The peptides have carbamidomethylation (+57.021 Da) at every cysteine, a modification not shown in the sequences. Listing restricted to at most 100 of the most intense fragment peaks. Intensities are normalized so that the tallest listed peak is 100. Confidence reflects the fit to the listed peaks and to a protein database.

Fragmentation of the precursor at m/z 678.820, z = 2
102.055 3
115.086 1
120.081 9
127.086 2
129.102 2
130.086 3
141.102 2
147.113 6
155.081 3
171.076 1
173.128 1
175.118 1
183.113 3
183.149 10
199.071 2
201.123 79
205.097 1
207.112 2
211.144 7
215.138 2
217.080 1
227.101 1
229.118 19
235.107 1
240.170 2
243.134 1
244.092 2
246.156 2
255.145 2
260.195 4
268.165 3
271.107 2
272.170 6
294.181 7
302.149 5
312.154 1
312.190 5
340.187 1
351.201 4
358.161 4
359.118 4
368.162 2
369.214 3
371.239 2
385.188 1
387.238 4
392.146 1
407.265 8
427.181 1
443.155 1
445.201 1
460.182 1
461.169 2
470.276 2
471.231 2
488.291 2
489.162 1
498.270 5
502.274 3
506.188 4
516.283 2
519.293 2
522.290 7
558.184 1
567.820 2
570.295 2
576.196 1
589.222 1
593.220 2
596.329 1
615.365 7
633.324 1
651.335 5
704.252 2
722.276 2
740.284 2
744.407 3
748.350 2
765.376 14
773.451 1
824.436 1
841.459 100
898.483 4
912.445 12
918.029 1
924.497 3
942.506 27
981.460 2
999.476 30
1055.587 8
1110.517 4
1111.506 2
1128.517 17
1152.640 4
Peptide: DLESFNEDFLK 0.99
Molecular formula: C61H89N13O22 | Theoretical neutral mass: 1355.6245 Da | Explained intensity: 47% | Cleavages seen: 9 of 10 | Stretches of unproven order: D1-L2
Identified fragments: 201.12 [a2], 999.48 [y8], 229.12 [b2], 1128.52 [y9], 765.38 [y6], 912.45 [y7], 120.08 [Imm-F], 407.27 [y3], 522.29 [y4], 147.11 [y1], 651.34 [y5], 358.16 [b3], 1110.52 [y9-H2O], 359.12 [int(NED)], 260.20 [y2], 506.19 [int(FNED)], 102.06 [Imm-E], 130.09 [y1-NH3], 199.07 [int(ES-H2O)], 215.14 [int(LE-CO)], 129.10 [y1-H2O], 748.35 [y6-NH3], 244.09 [int(NE)], 207.11 [int(SF-CO)], 981.46 [y8-H2O], 427.18 [b4-H2O], 243.13 [int(LE)], 217.08 [int(ES)], 235.11 [int(SF)], 392.15 [int(EDF)], 633.32 [y5-H2O]

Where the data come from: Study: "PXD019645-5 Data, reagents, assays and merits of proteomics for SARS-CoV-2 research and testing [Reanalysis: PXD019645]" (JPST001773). Protein digestion was performed with trypsin. Instrument for these spectra: Orbitrap Fusion Lumos.